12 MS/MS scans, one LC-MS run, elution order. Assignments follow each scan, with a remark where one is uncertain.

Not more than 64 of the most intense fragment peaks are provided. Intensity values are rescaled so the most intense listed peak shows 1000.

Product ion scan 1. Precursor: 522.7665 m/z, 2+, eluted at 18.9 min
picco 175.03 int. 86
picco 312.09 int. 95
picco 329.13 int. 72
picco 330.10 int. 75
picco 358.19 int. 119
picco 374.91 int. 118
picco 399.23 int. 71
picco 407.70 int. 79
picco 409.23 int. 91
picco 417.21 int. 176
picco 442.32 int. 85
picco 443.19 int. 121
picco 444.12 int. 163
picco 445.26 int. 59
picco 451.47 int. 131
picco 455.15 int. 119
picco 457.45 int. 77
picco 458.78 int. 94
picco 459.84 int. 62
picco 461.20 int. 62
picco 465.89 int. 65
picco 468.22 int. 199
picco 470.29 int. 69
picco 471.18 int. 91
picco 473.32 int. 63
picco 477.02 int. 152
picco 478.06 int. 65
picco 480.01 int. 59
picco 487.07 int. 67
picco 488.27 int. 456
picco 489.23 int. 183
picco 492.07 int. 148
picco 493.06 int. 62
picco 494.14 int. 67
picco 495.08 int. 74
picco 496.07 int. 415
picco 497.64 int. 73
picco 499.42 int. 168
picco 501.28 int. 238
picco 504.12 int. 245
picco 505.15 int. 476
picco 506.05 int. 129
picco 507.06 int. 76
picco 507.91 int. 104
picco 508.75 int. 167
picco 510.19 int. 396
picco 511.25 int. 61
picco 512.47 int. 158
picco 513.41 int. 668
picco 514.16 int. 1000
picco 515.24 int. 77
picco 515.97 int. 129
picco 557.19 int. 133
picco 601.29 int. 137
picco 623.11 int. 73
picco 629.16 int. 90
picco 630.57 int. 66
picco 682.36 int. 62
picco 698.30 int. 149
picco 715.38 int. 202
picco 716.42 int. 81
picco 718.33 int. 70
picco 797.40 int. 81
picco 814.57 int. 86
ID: no peptide assigned

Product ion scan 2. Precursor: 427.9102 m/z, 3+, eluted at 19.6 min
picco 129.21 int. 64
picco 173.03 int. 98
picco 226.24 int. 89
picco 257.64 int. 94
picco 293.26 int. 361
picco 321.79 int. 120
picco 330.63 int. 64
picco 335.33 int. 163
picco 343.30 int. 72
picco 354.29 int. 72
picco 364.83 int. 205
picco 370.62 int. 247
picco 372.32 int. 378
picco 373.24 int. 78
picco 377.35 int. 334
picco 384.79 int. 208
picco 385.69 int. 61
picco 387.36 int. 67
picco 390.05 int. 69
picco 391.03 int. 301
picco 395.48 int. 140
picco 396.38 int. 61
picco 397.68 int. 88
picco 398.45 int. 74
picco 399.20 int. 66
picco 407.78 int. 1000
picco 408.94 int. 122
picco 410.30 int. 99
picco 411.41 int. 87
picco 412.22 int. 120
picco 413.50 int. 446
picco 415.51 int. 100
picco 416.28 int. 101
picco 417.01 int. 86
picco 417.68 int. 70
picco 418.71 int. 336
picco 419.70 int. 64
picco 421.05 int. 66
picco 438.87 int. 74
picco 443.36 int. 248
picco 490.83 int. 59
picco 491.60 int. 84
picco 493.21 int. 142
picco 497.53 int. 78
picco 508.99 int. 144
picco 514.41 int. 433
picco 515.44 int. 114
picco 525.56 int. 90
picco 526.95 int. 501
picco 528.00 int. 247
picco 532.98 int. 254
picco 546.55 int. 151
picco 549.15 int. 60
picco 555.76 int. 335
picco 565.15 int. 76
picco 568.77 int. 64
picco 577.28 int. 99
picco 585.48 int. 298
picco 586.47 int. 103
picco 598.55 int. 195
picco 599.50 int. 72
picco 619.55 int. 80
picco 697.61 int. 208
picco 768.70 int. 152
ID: [Carbamyl]-EEKPAVAAAPKK (highly likely)
Chemical formula: C56H96N16O18; Explained intensity: 32%; Backbone bonds with an ion: 7 of 11
Identified fragments:
129.21: y1-H2O
173.03: b1
293.26: y6 2+
354.29: y3-H2O
372.32: y3
373.24: y3 13C
384.79: b7 2+
412.22: b3-H2O
443.36: y4
490.83: y10 2+
514.41: y5
515.44: y5 13C
555.76: y11 2+
585.48: y6
586.47: y6 13C
598.55: b5
599.50: b5 13C
697.61: b6

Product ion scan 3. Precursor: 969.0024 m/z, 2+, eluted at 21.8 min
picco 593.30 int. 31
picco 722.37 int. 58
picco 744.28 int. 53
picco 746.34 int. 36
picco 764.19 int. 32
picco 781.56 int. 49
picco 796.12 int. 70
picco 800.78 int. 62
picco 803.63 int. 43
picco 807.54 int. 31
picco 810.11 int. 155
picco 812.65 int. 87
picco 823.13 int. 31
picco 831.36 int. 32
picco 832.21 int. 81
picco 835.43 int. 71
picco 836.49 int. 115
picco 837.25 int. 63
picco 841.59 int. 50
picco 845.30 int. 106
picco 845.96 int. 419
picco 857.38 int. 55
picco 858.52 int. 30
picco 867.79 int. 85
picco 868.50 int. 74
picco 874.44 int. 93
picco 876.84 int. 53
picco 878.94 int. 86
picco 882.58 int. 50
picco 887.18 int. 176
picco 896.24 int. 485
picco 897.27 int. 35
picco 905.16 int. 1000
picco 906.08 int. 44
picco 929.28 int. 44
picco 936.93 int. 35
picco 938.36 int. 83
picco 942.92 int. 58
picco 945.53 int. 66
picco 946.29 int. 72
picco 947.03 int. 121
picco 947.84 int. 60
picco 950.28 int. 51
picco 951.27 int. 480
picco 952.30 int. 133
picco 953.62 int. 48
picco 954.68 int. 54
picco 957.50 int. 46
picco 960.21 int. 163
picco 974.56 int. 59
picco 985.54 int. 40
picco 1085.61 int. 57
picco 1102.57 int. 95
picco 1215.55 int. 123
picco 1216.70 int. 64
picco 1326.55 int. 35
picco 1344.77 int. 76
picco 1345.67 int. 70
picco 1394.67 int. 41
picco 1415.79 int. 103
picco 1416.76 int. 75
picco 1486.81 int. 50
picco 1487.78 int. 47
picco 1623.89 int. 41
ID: no reliable match

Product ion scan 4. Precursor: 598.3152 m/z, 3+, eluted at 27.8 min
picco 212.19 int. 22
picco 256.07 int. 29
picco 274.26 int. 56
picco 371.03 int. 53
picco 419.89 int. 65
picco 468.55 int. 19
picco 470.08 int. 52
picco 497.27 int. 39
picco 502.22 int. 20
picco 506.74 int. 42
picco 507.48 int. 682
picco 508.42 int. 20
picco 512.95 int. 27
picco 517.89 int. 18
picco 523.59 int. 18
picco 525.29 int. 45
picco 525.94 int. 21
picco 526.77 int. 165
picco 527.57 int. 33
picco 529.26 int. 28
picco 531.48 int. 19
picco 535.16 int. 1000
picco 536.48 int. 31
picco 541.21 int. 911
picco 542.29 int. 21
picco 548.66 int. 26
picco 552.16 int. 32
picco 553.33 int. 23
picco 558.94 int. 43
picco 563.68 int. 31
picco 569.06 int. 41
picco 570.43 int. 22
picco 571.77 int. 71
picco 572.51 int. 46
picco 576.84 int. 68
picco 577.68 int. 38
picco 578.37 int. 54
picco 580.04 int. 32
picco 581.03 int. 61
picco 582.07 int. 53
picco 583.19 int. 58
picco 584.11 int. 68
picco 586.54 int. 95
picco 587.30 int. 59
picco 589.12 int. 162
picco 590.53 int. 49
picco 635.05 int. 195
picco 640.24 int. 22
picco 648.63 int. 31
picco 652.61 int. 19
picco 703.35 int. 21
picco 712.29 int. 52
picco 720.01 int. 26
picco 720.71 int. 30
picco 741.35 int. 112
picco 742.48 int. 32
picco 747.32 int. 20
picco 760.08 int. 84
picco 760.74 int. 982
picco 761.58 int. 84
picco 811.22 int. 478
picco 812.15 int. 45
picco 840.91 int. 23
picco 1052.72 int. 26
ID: TATPQQAQEVH[Carbamidomethyl]EKLR (less likely); alternatively TATPQQAQEVHEK[Carbamidomethyl]LR (less likely); alternatively TATPQQAQEVHE[Carbamidomethyl]KLR (less likely); alternatively TATPQQAQE[Carbamidomethyl]VHEKLR (less likely)
The peaks do not settle the modification site.
Identified fragments, taking the likeliest candidate:
274.26: b3
507.48: y12 3+
535.16: y13-H2O 3+
541.21: y13 3+
760.74: y12 2+
811.22: y13 2+

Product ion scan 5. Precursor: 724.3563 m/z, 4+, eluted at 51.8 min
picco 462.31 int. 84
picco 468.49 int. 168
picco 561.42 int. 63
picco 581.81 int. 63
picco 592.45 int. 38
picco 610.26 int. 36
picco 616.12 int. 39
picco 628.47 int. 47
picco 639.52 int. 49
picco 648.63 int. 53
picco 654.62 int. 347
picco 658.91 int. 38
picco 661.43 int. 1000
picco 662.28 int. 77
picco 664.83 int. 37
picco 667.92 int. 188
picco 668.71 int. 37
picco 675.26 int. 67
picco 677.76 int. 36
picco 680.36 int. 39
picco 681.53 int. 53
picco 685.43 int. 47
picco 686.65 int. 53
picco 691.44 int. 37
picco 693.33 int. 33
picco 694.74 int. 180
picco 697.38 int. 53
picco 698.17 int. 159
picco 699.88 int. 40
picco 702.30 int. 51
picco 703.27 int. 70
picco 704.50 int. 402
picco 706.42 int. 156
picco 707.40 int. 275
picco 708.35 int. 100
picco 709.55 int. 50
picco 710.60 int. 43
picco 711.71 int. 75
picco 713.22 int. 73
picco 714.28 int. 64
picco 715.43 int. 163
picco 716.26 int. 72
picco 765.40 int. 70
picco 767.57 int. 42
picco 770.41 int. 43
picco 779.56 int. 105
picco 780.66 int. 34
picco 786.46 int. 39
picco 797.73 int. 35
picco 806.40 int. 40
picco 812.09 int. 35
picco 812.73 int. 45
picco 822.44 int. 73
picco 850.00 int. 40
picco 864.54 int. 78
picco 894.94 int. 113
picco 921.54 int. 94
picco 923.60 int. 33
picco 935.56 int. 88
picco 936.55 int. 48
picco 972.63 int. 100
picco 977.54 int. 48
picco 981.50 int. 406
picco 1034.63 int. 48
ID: [Carbamidomethyl]-HKTDLNHENLKGGDDLDPNYVLSSR (less likely); alternatively HKTDLNH[Carbamidomethyl]ENLKGGDDLDPNYVLSSR (less likely); alternatively HKTDLNHENLK[Carbamidomethyl]GGDDLDPNYVLSSR (less likely); alternatively HKTDLNHE[Carbamidomethyl]NLKGGDDLDPNYVLSSR (less likely)
The peaks do not settle the modification site.
Identified fragments, taking the likeliest candidate:
462.31: y4
468.49: y8 2+
561.42: y5
694.74: b11 2+
704.50: y19-H2O 3+
706.42: y6-H2O
707.40: y6-NH3
708.35: y6-NH3 13C
935.56: y8
936.55: y8 13C

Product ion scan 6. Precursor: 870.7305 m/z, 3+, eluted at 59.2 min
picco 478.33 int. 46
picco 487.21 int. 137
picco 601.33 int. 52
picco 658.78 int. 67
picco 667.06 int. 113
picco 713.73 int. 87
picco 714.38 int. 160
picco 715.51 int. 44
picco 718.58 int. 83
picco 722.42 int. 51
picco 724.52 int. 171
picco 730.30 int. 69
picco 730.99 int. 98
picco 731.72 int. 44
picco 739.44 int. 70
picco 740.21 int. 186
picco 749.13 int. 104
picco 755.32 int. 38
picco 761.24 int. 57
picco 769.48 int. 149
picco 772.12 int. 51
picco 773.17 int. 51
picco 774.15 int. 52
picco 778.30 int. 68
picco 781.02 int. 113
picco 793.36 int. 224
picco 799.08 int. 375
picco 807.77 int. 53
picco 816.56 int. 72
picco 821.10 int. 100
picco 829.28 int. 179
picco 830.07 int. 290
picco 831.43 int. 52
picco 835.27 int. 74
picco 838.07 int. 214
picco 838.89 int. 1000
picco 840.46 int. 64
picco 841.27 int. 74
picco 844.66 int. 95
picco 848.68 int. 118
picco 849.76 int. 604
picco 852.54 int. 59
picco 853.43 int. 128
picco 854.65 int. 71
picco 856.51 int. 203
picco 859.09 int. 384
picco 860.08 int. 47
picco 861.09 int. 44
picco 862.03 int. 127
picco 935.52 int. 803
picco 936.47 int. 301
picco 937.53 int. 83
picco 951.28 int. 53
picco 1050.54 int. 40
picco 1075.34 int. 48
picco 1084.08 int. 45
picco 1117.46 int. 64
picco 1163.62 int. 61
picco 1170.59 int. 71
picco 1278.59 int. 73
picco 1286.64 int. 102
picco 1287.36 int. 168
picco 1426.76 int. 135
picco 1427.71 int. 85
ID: unknown

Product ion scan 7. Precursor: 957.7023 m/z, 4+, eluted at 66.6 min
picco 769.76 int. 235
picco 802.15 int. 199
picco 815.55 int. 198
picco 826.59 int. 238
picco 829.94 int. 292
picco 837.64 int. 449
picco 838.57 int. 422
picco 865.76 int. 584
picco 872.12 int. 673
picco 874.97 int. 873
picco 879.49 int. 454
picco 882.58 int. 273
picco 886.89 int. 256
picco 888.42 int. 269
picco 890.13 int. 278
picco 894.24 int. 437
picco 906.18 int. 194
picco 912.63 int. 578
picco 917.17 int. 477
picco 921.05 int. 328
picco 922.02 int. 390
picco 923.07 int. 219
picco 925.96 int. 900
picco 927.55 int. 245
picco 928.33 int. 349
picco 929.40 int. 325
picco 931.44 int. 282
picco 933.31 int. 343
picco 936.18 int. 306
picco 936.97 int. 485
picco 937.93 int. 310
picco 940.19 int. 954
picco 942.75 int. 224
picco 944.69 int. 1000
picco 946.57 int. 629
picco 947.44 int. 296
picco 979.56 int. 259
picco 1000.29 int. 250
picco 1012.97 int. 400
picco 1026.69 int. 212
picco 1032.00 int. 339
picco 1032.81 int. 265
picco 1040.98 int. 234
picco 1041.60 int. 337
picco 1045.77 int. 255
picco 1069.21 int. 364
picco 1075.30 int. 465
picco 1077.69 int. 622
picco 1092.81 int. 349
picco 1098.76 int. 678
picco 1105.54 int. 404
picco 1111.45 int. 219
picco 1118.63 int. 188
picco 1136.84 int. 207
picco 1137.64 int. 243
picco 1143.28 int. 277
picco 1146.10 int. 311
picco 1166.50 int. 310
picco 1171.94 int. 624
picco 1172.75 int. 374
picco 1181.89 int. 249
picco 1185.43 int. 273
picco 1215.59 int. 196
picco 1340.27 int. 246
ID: EWGYASHN[Deamidated]GPDHWHELYPIAKGDNQSPIELHTK (less likely); alternatively EWGYASHNGPDHWHELYPIAKGDN[Deamidated]QSPIELHTK (less likely); alternatively EWGYASHNGPDHWHELYPIAKGDNQ[Deamidated]SPIELHTK (less likely)
The peaks do not settle the modification site.
Identified fragments, taking the likeliest candidate:
769.76: b13 2+ or y14 2+
837.64: y7
874.97: y16 2+
942.75: y24 3+
1012.97: y18 2+
1040.98: b17 2+
1045.77: y27 3+
1166.50: y10
1181.89: b20 2+
1215.59: b11

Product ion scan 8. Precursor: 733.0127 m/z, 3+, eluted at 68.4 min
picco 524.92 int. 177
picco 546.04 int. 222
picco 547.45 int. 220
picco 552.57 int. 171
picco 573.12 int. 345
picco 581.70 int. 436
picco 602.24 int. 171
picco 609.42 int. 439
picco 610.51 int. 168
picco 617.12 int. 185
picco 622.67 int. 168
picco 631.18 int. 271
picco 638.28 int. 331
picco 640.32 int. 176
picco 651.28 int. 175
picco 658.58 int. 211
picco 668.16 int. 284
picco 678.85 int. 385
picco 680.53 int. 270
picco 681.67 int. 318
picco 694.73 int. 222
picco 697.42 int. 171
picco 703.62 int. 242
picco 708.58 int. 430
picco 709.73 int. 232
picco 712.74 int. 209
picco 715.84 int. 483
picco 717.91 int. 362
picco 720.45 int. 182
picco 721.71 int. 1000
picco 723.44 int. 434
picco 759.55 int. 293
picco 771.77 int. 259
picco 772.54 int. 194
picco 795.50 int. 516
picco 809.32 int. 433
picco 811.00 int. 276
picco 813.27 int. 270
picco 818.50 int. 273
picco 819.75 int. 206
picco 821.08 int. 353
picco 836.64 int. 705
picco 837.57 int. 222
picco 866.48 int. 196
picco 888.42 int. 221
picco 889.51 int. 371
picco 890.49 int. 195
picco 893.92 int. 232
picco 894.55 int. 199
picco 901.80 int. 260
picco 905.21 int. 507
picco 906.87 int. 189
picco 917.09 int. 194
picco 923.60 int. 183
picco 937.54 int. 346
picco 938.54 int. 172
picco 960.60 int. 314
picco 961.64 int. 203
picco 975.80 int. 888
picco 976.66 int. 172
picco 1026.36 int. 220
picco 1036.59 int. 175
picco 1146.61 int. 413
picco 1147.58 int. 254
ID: C[Carbamidomethyl]SYDEHAK[Carbamidomethyl]LVQEVTDFAK (about even); alternatively C[Carbamidomethyl]SYDEH[Carbamidomethyl]AKLVQEVTDFAK (less likely)
The peaks do not settle the modification site.
Identified fragments, taking the likeliest candidate:
524.92: b8 2+
581.70: b9 2+
631.18: b10 2+
668.16: y11 2+
680.53: y6
703.62: y12 2+
759.55: b12 2+
809.32: y7 or b13 2+
836.64: y14 2+
893.92: y15 2+
917.09: b15 2+
937.54: y8
938.54: y8 13C
975.80: y16 2+
1026.36: b17 2+
1036.59: y9

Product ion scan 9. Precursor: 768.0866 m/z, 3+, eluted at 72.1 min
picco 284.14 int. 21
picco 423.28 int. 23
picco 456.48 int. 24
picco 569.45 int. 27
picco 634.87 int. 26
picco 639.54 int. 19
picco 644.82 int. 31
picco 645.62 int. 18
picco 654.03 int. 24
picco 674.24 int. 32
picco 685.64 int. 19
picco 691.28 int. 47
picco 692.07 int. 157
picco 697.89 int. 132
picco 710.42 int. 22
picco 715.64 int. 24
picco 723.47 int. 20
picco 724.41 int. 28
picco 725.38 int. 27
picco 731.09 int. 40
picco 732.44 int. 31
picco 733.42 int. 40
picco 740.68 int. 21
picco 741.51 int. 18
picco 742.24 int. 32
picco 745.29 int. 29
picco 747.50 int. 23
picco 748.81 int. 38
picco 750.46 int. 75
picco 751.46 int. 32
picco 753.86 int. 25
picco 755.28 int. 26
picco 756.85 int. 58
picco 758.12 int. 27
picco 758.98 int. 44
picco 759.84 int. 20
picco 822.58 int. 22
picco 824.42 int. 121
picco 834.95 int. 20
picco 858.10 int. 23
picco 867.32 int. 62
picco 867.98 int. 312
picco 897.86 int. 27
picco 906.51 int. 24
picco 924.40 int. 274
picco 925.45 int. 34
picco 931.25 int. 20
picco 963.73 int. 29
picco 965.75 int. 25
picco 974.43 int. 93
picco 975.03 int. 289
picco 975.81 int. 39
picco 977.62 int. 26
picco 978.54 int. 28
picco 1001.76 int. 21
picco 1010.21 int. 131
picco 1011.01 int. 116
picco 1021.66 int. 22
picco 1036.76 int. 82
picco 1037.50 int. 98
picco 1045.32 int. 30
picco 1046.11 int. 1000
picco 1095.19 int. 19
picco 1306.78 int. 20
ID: IVAATLSD[Carbamidomethyl]PELFKEWKGNVK (less likely); alternatively IVAATLSDPE[Carbamidomethyl]LFKEWKGNVK (less likely); alternatively IVAATLSDPELFK[Carbamidomethyl]EWKGNVK (less likely)
The peaks do not settle the modification site.
Identified fragments, taking the likeliest candidate:
284.14: b3
456.48: b5
569.45: b6
824.42: y13 2+
924.40: y15 2+
974.43: y16 2+
1010.21: y17 2+
1036.76: y18-H2O 2+

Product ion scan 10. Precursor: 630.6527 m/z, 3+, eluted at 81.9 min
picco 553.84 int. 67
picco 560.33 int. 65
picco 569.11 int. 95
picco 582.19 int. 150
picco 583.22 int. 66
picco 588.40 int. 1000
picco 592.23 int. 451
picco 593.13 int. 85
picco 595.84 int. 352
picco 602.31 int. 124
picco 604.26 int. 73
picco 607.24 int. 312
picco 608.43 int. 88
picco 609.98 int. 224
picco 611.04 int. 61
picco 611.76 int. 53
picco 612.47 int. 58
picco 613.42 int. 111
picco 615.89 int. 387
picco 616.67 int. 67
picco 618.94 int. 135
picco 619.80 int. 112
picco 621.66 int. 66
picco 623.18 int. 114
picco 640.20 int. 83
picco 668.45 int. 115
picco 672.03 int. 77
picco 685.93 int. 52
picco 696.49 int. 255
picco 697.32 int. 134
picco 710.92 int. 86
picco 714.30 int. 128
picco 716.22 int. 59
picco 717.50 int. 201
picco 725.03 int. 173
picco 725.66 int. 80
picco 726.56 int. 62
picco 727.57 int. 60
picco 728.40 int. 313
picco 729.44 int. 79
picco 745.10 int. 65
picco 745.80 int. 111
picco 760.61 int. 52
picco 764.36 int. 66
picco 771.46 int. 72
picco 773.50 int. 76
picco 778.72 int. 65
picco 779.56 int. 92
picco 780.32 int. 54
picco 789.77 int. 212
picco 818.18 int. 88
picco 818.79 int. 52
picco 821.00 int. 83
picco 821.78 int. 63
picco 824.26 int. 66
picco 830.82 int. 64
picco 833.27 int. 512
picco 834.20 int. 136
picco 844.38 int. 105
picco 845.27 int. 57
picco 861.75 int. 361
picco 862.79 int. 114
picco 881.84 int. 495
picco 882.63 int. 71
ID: APSWIDTGLSEMRLE[Carbamidomethyl]K (less likely); alternatively APSWIDTGLSEM[Carbamidomethyl]RLEK (less likely)
The peaks do not settle the modification site.
Identified fragments, taking the likeliest candidate:
602.31: y4
607.24: y15 3+
668.45: y11 2+
725.03: y12 2+
771.46: b7
779.56: b14 2+
818.18: y13 2+
861.75: y14 2+

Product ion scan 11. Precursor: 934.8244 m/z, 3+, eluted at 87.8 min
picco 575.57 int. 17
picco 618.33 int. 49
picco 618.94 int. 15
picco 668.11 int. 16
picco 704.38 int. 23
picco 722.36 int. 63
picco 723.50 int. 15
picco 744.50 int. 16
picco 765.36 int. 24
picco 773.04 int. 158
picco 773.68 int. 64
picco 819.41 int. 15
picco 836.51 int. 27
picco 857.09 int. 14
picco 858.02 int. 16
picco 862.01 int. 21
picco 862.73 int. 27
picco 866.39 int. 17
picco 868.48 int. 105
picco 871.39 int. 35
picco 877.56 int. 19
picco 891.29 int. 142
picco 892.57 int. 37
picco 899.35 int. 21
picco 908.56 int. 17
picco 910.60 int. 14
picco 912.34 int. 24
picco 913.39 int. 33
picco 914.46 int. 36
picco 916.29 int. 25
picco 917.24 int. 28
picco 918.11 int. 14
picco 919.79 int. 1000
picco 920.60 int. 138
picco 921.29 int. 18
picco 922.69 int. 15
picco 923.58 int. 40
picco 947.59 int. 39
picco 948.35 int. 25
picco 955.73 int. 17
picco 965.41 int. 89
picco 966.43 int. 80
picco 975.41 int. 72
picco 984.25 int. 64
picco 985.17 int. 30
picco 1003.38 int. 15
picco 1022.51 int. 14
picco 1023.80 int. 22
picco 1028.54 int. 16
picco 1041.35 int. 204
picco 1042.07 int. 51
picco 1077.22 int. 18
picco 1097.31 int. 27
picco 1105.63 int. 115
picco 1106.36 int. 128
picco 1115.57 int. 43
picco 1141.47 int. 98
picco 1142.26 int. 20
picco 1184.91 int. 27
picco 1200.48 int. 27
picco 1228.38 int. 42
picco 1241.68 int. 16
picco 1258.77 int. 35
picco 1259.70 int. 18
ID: no confident match

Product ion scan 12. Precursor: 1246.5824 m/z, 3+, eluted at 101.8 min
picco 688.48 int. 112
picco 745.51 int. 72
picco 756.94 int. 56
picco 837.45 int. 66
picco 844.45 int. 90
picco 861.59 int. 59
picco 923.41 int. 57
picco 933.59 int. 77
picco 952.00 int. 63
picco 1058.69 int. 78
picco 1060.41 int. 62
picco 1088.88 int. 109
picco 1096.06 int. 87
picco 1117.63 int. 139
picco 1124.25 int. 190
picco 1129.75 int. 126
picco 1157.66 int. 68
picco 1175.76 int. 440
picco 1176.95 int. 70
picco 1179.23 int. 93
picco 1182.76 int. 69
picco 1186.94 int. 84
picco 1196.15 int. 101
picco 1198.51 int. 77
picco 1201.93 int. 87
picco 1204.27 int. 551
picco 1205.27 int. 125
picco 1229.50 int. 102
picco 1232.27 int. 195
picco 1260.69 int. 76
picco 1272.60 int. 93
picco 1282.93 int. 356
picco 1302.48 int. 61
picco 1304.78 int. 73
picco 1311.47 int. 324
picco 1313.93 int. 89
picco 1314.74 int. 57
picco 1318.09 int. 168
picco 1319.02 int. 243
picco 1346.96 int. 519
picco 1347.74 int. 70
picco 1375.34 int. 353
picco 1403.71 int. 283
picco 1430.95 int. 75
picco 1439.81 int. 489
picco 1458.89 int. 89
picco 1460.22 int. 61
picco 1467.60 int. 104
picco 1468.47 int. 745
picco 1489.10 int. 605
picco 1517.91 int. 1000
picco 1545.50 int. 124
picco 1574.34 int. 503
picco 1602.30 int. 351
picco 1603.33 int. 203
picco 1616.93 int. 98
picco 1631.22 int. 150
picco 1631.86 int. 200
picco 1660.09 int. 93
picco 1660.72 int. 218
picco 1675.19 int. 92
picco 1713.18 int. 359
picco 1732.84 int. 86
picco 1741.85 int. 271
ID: no confident match

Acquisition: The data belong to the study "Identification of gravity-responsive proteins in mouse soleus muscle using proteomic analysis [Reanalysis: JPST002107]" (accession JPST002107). Sampled organism(s): Mus musculus. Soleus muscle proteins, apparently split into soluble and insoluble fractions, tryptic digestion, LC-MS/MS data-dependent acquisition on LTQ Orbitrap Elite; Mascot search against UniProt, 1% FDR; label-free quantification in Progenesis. Digestion was done with trypsin. Analysis was carried out on LTQ Orbitrap Elite. Fragment tolerance: 0.5 m/z.